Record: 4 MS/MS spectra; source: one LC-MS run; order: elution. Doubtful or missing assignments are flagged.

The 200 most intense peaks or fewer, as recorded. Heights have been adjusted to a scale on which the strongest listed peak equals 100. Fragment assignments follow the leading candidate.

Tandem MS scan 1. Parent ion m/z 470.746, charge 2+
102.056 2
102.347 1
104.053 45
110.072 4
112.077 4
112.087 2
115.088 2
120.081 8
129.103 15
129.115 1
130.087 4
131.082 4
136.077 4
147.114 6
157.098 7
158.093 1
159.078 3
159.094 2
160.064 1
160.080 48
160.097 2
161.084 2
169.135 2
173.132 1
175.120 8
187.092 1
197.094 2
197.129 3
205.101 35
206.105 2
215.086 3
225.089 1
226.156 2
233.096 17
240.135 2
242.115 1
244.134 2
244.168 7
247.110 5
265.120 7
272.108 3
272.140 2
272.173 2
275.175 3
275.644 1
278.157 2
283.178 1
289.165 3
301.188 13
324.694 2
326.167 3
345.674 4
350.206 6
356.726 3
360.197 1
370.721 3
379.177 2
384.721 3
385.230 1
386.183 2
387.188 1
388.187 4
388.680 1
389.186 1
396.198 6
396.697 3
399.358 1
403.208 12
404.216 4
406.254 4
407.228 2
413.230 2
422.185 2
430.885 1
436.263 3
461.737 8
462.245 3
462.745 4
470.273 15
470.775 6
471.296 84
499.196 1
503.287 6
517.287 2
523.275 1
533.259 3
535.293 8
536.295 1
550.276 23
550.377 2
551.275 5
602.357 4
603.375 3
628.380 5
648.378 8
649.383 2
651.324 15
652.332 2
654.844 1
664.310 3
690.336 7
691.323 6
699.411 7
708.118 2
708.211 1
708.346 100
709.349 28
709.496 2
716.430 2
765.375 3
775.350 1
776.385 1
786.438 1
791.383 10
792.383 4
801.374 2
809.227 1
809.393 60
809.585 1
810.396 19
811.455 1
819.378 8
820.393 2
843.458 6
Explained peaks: 147.114: y1+; 278.157: y2+; 406.254: y3+; 535.293: y4+; 648.378: y5+; 324.694: y5++; 811.455: y6+; 129.103: y1-H2O+; 130.087: y1-NH3+; 517.287: y4-H2O+; 388.187: b3-H2O+; 102.056: a1+; 265.120: a2+; 461.737: prec-H2O++; 104.053: Imm-M; 136.077: Imm-Y; 536.295: y4+ M+1; 649.383: y5+ M+1
Best match: EYIEKMK
Confidence in the match: likely, 75%

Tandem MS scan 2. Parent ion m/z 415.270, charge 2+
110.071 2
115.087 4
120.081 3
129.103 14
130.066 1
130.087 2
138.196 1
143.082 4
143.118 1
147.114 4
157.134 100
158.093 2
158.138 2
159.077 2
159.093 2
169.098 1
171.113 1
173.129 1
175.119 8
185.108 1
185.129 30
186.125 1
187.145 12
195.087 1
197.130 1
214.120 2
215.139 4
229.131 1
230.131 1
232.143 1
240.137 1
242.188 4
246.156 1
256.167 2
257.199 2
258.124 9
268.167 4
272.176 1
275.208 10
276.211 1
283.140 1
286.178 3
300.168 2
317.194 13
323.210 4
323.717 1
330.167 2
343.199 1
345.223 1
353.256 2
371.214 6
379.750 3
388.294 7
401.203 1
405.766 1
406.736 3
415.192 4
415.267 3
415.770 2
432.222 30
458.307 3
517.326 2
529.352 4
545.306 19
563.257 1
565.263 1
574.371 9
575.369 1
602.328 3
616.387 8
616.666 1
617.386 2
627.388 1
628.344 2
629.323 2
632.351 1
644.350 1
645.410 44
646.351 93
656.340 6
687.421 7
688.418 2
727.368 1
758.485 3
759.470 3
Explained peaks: 147.114: y1+; 275.208: y2+; 388.294: y3+; 574.371: y4+; 645.410: y5+; 323.210: y5++; 379.750: y6++; 185.129: b2+; 256.167: b3+; 129.103: y1-H2O+; 130.087: y1-NH3+; 257.199: y2-H2O+; 157.134: a2+; 415.267: prec++; 230.131: internal-AW-CO; 242.188: internal-IK; 258.124: internal-AW; 159.093: Imm-W; 158.138: a2+ M+1; 276.211: y2+ M+1; 415.770: prec++ M+1; 575.369: y4+ M+1
Best match: AIAWIKK
Confidence in the match: very likely, 95%
Mods: none
Monoisotopic mass: 828.5222 Da
Residues the ladder does not order: none

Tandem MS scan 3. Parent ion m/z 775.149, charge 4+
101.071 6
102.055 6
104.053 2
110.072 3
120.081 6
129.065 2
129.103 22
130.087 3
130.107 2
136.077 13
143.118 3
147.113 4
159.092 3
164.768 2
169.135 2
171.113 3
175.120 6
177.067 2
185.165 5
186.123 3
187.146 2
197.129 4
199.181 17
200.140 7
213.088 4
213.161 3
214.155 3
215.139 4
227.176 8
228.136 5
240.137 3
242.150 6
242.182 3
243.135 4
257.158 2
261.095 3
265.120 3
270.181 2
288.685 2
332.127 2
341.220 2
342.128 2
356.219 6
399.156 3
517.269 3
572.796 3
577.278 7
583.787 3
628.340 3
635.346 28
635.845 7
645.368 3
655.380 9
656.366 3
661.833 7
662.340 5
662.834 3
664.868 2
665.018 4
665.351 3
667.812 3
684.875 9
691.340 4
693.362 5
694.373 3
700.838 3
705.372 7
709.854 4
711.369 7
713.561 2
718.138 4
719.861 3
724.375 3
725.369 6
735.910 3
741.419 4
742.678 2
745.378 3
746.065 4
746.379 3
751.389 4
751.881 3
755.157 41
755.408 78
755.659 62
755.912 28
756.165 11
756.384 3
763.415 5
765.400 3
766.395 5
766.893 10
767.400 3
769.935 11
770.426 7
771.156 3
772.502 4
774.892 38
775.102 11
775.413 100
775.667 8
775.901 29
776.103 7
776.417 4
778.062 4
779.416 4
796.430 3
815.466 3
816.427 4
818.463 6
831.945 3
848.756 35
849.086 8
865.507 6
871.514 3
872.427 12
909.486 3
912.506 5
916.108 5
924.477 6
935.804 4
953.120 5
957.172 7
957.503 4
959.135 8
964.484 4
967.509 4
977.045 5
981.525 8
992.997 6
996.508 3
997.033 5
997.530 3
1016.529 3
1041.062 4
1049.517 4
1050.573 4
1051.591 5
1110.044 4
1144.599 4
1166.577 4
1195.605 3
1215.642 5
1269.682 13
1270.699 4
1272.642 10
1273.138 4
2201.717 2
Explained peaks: no ion series assigned
Best match: none found

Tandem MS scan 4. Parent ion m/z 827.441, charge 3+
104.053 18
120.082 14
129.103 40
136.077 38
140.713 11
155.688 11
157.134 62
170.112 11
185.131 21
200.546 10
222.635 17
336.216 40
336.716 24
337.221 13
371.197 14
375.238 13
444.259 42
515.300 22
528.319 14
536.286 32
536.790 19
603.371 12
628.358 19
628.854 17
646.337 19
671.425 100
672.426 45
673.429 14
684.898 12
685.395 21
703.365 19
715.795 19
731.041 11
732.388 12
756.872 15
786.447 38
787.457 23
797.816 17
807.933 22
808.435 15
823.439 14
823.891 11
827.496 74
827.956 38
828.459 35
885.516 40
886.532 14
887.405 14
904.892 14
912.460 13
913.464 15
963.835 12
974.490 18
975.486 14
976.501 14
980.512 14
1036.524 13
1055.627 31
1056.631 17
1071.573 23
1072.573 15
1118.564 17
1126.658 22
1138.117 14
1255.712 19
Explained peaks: no ion series assigned
Best match: not identified

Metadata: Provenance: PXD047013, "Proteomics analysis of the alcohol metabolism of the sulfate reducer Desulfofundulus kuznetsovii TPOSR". The sample comes from Desulfofundulus sp. TPOSR. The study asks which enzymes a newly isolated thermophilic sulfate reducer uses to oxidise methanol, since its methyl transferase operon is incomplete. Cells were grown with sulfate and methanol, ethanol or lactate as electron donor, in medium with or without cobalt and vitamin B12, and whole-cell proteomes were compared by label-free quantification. Experimental condition: strain: TPOSR (DSM 110707); genome: GCF_011393055.1; material: cells; treatment: lactate (20 mM) as electron donor; time: mid-exponential phase. The digesting enzyme was trypsin. Setup: Orbitrap Exploris 480, HCD.